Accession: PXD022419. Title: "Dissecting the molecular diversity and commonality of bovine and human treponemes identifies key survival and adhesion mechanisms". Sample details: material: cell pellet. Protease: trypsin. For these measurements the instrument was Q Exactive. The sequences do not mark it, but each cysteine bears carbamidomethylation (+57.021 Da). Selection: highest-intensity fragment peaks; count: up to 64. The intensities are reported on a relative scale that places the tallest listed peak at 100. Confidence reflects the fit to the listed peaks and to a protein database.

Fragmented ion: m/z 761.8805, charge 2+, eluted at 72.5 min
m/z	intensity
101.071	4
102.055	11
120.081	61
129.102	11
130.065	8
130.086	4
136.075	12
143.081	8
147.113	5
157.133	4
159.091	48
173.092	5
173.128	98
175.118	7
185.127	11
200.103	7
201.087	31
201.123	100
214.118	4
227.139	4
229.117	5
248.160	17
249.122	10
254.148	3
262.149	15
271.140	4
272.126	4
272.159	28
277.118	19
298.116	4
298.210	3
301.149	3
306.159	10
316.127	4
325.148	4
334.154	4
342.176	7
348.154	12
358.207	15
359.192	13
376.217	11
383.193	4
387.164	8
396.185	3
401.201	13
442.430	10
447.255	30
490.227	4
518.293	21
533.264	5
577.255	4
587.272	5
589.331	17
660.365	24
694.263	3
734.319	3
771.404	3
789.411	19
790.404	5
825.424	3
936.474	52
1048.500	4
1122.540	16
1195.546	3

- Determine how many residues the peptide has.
  14 amino acid residues.

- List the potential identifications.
  * SLAEWFEAAAAQTK | 99%

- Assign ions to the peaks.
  [(101.071, "immonium Q"), (102.055, "immonium E"), (120.081, "immonium F"), (129.102, "y1-H2O"), (130.086, "y1-NH3"), (143.081, "int AA"), (147.113, "y1"), (157.133, "int LA-CO"), (159.091, "immonium W"), (173.092, "int AE-CO"), (173.128, "a2"), (185.127, "int LA"), (200.103, "int AQ"), (201.087, "int AE"), (201.123, "b2"), (214.118, "int AAA"), (248.160, "y2"), (249.122, "int FE-CO"), (254.148, "b3-H2O"), (271.140, "int AAQ"), (272.126, "int EAA"), (272.159, "b3"), (277.118, "int FE"), (298.116, "int EW-H2O"), (301.149, "int AQT"), (306.159, "int WF-CO"), (316.127, "int EW"), (334.154, "int WF"), (342.176, "int AAAQ"), (348.154, "int FEA"), (358.207, "y3-H2O"), (359.192, "y3-NH3"), (376.217, "y3"), (383.193, "b4-H2O"), (387.164, "int AEW"), (401.201, "b4"), (447.255, "y4"), (518.293, "y5"), (589.331, "y6"), (660.365, "y7"), (771.404, "y8-H2O"), (789.411, "y8"), (936.474, "y9")]